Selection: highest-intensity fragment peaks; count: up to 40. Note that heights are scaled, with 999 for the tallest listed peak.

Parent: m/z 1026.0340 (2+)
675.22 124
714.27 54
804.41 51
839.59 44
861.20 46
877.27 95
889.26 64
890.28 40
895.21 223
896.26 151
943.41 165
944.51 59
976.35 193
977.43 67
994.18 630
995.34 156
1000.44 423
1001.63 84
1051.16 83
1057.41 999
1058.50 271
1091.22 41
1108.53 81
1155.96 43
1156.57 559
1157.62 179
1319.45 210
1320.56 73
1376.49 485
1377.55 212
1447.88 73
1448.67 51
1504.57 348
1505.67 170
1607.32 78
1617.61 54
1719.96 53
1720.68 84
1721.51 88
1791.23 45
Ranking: {"IC(cam)C(cam)IGAGYVGGPTMAVIALK": 0.70, "IC(cam)C(cam)LGAGYVGGPTMAVIALK": 0.30}
Precursor neutral mass: 2050.053 Da
Labelled peaks for the leading candidate: y9 (943.41) | y10 (1000.44) | y11 (1057.41) | y12 (1156.57) | y13 (1319.45) | y14 (1376.49) | y16 (1504.57) | y17 (1617.61) | y18++ (889.26) | b6 (675.22) | b8 (895.21) | b9 (994.18) | b10 (1051.16) | b11 (1108.53) | b16 (1607.32) | b17 (1720.68) | b7-H2O (714.27) | b8-H2O (877.27) | b9-H2O (976.35) | b11-NH3 (1091.22) | b8 M+1 (896.26) | y9 M+1 (944.51) | b9-H2O M+1 (977.43) | b9 M+1 (995.34) | y10 M+1 (1001.63) | y11 M+1 (1058.50) | y12 M+1 (1157.62) | y13 M+1 (1320.56) | y14 M+1 (1377.55) | y16 M+1 (1505.67) | b17 M+1 (1721.51)

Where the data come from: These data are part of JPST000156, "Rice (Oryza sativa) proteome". Origin (species): Oryza sativa. The proteins were cleaved with trypsin. The instrument used was LTQ Orbitrap. MS2 resolution: low (0.5 m/z tolerance).